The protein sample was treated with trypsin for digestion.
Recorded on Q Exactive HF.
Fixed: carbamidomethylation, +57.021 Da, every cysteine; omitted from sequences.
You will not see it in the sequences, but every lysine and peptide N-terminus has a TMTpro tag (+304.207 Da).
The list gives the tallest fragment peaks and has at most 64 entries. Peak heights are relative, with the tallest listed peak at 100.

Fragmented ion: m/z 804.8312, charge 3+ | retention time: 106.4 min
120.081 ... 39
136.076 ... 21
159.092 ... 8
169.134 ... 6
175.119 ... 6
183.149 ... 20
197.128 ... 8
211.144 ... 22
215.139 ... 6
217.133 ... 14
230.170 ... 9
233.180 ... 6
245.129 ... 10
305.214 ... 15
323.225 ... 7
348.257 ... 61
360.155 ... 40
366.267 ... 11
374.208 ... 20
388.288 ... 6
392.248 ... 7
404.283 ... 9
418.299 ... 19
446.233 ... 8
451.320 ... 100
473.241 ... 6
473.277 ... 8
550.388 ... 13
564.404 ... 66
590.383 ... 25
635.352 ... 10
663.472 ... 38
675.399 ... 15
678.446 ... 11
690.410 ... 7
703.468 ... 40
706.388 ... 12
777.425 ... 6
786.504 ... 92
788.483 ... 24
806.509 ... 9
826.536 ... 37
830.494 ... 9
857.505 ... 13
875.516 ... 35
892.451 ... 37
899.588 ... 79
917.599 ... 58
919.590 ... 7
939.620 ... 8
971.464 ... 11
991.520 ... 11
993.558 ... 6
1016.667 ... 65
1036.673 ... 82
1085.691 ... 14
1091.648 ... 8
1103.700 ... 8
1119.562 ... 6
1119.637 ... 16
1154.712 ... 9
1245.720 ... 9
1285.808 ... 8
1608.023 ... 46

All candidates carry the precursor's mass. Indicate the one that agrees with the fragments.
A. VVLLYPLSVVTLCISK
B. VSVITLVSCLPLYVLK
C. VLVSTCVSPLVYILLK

B, i.e. VSVITLVSCLPLYVLK. Matched fragment ions of the b and y series: 2 for A, 12 for B and 4 for C.

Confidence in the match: secure
Marked peaks:
mz,ion
451.320,y1
564.404,y2
663.472,y3
826.536,y4
939.620,y5
1036.673,y6
404.283,b1
590.383,b3
703.468,b4
917.599,b6
1016.667,b7
1103.700,b8
786.504,b5-H2O
899.588,b6-H2O
1085.691,b8-H2O
1245.720,b9-H2O
183.149,int(LP-CO)
197.128,int(IT-H2O)
211.144,int(LP)
215.139,int(IT)
374.208,int(PLY)
473.277,int(PLYV)
136.076,Imm-Y
305.214,tag ion